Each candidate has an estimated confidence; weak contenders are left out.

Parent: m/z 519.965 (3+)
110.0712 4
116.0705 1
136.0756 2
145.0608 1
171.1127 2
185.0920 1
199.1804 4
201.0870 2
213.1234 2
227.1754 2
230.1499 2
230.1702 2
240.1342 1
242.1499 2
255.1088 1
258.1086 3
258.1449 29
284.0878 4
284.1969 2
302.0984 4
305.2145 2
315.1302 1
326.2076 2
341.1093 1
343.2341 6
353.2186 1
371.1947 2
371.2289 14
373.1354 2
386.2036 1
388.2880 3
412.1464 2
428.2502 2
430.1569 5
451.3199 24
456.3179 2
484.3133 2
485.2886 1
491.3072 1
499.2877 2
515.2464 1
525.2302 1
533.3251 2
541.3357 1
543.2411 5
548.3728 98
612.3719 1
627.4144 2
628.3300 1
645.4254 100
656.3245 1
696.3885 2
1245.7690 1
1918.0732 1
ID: SGIIIGAEGDPPK[+304.2071]
Posterior probability: 99%
Not ruled out: nothing close
Stretches of unproven order: S1-G2, E8-D10
What each peak is: 645.4254 -> y3; 548.3728 -> y2; 258.1449 -> b3; 451.3199 -> y1; 371.2289 -> b4; 343.2341 -> a4; 199.1804 -> internal-II-CO; 284.0878 -> internal-EGD-H2O; 302.0984 -> internal-EGD; 258.1086 -> internal-GAE; 305.2145 -> tag ion; 171.1127 -> internal-GI; 284.1969 -> internal-GII; 371.1947 -> internal-IGAE; 201.0870 -> internal-AE; 373.1354 -> internal-AEGD; 227.1754 -> internal-II; 484.3133 -> b5; 456.3179 -> a5; 230.1499 -> a3; 242.1499 -> internal-IGA; 627.4144 -> y3-H2O; 145.0608 -> b2; 315.1302 -> internal-GAEG; 353.2186 -> b4-H2O; 240.1342 -> b3-H2O; 541.3357 -> b6; 612.3719 -> b7

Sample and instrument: Species of origin: Rattus norvegicus. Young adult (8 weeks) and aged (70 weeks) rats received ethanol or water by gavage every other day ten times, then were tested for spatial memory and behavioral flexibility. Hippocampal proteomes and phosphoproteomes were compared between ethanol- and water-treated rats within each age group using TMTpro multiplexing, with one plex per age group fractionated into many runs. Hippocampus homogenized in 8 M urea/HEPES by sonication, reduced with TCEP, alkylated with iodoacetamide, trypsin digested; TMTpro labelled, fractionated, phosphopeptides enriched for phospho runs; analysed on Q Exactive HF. Experimental condition: material: hippocampus; time: young adult (8 weeks old at start); tmt mix: ethanol gavage and water gavage rats; fraction: 14. Enzyme: trypsin. Instrument = Q Exactive HF.